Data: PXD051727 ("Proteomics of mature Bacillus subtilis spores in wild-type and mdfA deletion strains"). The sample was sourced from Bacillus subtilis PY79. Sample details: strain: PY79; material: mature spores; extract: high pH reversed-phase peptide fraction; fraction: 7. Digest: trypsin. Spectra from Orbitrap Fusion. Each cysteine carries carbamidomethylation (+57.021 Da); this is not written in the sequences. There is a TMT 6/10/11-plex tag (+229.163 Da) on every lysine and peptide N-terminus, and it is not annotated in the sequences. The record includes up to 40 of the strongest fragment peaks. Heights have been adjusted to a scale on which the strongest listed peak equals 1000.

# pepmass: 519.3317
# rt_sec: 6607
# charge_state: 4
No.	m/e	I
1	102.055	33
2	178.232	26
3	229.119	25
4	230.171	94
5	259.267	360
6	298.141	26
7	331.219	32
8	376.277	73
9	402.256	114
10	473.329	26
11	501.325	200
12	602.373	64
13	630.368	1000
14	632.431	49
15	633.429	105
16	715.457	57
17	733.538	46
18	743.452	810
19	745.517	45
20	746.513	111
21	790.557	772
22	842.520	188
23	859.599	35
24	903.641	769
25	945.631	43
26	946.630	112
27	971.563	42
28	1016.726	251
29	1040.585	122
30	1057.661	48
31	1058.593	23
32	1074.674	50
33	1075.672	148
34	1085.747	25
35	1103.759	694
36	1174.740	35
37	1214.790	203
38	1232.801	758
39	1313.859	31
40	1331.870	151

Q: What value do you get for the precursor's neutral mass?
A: Take the m/z, subtract 1.00728, multiply what remains by 4, and you get 2073.298 Da.

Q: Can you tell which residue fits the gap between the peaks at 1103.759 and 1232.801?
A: The residue mass of glutamate (E) is 129.043, which matches the gap of 129.042.

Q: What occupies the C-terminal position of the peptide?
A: K (lysine).

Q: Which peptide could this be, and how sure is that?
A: TAVELVESLLGKK
Chance of being right: 0.99

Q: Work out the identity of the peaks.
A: y1 = 376.277 | y2 = 733.538 | y3 = 790.557 | y4 = 903.641 | y5 = 1016.726 | y6 = 1103.759 | y7 = 1232.801 | y8 = 1331.870 | b1 = 331.219 | b2 = 402.256 | b3 = 501.325 | b4 = 630.368 | b5 = 743.452 | b6 = 842.520 | b7 = 971.563 | b8 = 1058.593 | y6-H2O = 1085.747 | y7-H2O = 1214.790 | y8-H2O = 1313.859 | b8-H2O = 1040.585 | a3 = 473.329 | a4 = 602.373 | a5 = 715.457 | internal VE = 229.119 | immonium E = 102.055 | intact tag = 230.171